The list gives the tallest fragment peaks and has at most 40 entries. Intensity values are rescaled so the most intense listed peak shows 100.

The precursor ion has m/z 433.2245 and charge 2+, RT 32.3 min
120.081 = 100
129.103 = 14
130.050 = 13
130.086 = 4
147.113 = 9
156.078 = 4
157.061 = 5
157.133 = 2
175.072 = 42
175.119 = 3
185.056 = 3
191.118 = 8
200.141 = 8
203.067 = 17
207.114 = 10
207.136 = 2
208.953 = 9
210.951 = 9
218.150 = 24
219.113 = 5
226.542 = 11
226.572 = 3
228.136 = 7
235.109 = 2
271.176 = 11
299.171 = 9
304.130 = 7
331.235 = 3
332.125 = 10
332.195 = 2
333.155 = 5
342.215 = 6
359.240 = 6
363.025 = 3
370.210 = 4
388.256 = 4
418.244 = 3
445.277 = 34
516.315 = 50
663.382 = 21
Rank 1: DSFAGGIAK - confident
Mods: none
Bonds covered: 7 of 8
Peptide ends: one end was not made by the enzyme
Labelled peaks: 120.08: immonium F, 516.32: y6, 175.07: a2, 445.28: y5, 218.15: y2, 663.38: y7, 203.07: b2, 129.10: y1-18, 332.13: b3-18, 207.11: internal SF-28, 147.11: y1, 299.17: internal AGGI, 200.14: y2-18, 191.12: internal FA-28, 228.14: internal GGI, 333.16: internal FAGG, 219.11: internal FA, 130.09: y1-17, 388.26: y4, 185.06: b2-18, 331.24: y3, 332.20: y7^2+, 235.11: internal SF

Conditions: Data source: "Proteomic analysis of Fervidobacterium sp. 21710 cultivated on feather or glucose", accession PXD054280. Recorded for this sample: organism: Fervidobacterium sp; strain: DSM 21710; genome: CP126500. Cleavage enzyme: trypsin. The experiment used Orbitrap Exploris 480 as its mass spectrometer.